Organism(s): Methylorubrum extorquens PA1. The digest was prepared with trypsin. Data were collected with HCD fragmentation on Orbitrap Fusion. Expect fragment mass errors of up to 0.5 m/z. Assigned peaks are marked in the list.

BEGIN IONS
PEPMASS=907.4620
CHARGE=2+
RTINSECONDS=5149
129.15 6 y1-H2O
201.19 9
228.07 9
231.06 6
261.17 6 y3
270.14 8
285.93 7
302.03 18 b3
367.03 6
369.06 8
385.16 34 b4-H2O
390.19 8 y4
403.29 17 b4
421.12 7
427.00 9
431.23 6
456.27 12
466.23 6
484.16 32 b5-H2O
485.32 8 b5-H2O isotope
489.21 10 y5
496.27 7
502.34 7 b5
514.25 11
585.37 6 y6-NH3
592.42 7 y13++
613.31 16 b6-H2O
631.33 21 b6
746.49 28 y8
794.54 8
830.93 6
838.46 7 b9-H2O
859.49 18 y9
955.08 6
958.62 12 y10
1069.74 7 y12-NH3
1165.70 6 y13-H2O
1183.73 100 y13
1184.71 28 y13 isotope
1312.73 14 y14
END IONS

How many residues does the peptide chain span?
A total of 19 residues.

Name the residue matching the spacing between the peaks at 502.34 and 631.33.
For a gap of 128.99, the match is glutamate (E), with residue mass 129.04.

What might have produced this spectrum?
DGETVEPGAVLGSIVEGGK
Estimated probability: 0.99